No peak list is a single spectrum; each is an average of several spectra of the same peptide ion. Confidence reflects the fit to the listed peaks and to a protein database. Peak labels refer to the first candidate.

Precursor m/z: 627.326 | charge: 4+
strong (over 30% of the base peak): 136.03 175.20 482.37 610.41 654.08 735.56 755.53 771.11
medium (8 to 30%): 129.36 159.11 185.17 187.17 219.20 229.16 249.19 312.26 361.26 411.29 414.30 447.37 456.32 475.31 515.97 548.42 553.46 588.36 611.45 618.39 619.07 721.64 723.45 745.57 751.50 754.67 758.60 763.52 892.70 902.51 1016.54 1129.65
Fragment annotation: 136.03 [imm Y]; 175.20 [y1]; 249.19 [a2]; 312.26 [y2]; 411.29 [y3]; 414.30 [b3]; 482.37 [y4]; 553.46 [y5]; 610.41 [y6]; 611.45 [y6 M+1]; 618.39 [b10^2]; 654.08 [b11^2]; 723.45 [y7]; 735.56 [b12^2]; 751.50 [y15^2]; 755.53 [b6]; 771.11 [b13^2]; 892.70 [b16^2]
Top candidate: YLHIEVLHTEAYAAGDLGAAVHR
P(correct): 99%
Modified residues: none
Molecular formula: C113H172N32O33
Explained intensity: 59%
Bonds covered: 14 of 22
Order taken from the database: Y1-H3, I4-V6, L7-H8, T9-E10, A14-D16

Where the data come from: Source organism: Zea mays. The spectra were recorded with HCD fragmentation. Fragments were measured at unit resolution, so match them within 0.5 m/z.